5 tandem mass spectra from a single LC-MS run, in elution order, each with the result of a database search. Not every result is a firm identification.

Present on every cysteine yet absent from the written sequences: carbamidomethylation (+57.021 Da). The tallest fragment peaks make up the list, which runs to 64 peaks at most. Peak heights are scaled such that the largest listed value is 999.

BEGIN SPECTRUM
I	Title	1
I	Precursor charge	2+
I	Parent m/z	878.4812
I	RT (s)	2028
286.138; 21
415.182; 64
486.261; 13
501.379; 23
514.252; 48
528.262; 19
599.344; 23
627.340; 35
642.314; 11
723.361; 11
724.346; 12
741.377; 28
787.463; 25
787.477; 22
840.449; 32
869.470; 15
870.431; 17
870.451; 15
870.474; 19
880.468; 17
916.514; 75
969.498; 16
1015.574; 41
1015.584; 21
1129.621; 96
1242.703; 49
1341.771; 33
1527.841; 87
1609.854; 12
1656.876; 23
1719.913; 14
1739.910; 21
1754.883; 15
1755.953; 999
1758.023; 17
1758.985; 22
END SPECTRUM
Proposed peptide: VEGQ(deam)VINVEGNDKILK (confident)
Error: +3.7 ppm | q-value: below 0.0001 | Order not shown by the fragments: G10-D12, K13-L15
Fragment ions:
b3+: 286.138
b4+: 415.182
y4+: 501.379
b5+: 514.252
a6+: 599.344
b6+: 627.340
b7-H2O+: 723.361
b7-NH3+: 724.346
b7+: 741.377
y7+: 787.463
b8+: 840.449
prec-H2O++: 869.470
y8+: 916.514
b9+: 969.498
y9+: 1015.574
y10+: 1129.621
y11+: 1242.703
y12+: 1341.771
y14+: 1527.841
b15+: 1609.854
y15+: 1656.876
prec+: 1755.953

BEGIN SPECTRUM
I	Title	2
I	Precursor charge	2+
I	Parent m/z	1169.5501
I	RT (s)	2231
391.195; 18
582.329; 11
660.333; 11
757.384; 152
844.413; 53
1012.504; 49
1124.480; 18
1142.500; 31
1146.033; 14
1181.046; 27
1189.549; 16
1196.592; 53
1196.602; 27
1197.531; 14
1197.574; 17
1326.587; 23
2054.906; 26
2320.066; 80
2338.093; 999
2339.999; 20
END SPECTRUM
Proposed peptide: GILYYN(deam)DSTNPSPASPPTASER (tentative); or GILYYNDSTN(deam)PSPASPPTASER (doubtful)
Protein's organism: Chryseobacterium nematophagum
Fragment ions (best match):
y3+: 391.195
y6+: 660.333
y7+: 757.384
y8+: 844.413
y10+: 1012.504
b10-H2O+: 1124.480
b10+: 1142.500
y12+: 1196.592
b12+: 1326.587
y19+: 2054.906
prec+: 2338.093

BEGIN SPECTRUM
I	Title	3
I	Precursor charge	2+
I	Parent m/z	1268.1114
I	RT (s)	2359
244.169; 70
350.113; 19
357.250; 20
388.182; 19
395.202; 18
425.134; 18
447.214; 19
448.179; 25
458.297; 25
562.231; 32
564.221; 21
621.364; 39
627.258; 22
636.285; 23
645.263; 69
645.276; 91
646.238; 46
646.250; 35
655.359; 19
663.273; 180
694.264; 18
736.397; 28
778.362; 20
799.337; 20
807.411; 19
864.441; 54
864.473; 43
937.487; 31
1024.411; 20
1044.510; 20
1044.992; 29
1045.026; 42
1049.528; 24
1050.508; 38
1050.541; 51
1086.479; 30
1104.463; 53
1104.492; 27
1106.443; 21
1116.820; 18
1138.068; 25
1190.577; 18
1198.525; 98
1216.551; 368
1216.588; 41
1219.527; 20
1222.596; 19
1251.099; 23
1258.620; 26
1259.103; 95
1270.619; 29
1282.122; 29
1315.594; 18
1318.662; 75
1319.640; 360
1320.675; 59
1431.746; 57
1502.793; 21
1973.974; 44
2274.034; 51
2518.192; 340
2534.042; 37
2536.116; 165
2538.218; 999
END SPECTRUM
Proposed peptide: TCSVNTPTGN(deam)AIPTANAGADYTIPK (leaning); or TCSVNTPTGNAIPTAN(deam)AGADYTIPK (doubtful)
Fragment ions (best match):
y2+: 244.169
y3+: 357.250
b4+: 448.179
y4+: 458.297
b5+: 562.231
y5+: 621.364
b6-H2O+: 645.263
b6-NH3+: 646.250
b6+: 663.273
y6+: 736.397
y7+: 807.411
y8+: 864.441
y21++: 1044.510
y10+: 1049.528
b11+: 1104.463
prec-H2O++: 1259.103
y13+: 1318.662
y14+: 1431.746
y15+: 1502.793
y20+: 1973.974
b23-H2O+: 2274.034

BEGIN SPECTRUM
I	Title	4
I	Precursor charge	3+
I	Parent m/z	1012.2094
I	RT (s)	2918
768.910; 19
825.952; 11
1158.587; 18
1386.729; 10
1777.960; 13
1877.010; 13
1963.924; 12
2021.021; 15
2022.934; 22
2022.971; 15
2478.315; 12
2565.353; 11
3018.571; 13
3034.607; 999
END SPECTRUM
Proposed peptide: VLEQSPLDRLQ(deam)QQIQVGNDWTNKPVK (doubtful); or VLEQSPLDRLQQQ(deam)IQVGNDWTNKPVK (doubtful); or VLEQSPLDRLQQ(deam)QIQVGNDWTNKPVK (doubtful); or VLEQSPLDRLQQQIQ(deam)VGNDWTNKPVK (doubtful)
Fragment ions (best match):
b13++: 768.910
y10+: 1158.587
b24-NH3++: 1386.729
b15+: 1777.960
b16+: 1877.010
y21+: 2478.315
y22+: 2565.353
prec+: 3034.607

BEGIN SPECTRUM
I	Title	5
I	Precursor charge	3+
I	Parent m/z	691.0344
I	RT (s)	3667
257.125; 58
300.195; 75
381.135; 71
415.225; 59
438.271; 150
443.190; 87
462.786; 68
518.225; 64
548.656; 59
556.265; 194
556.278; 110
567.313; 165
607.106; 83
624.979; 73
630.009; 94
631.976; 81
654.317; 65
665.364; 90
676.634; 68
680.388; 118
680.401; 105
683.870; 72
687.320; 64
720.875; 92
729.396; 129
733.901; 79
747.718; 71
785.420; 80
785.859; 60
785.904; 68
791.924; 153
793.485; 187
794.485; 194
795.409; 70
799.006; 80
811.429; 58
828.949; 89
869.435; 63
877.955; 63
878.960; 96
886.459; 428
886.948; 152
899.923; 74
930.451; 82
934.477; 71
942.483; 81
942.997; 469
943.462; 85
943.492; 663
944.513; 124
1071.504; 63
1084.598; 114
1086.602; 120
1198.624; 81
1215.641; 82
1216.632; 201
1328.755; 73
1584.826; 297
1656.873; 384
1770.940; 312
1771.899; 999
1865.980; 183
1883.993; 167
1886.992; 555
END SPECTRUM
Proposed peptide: SVIDAQQLMYQ(deam)LLEYKK (leaning); or SVIDAQQ(deam)LMYQLLEYKK (doubtful)
Fragment ions (best match):
b3+: 300.195
b4+: 415.225
y3+: 438.271
int(DAQQ): 443.190
y4+: 567.313
y10++: 665.364
y5+: 680.401
y11-NH3++: 720.875
y11++: 729.396
y6+: 793.485
y13++: 828.949
y14-NH3++: 877.955
y14++: 886.459
y15-NH3++: 934.477
y15++: 942.997
y15++ M+1: 943.492
y9-H2O+: 1198.624
y9+: 1216.632
y13+: 1656.873
y14+: 1771.899

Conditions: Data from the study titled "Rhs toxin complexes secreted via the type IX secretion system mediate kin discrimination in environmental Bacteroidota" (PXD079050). Sample source (organism): Chryseobacterium nematophagum. The sample: material: culture supernatant (secreted proteins); genotype: wild type; time: overnight culture; extract: TCA precipitation. Digest: trypsin. The instrument was timsTOF HT.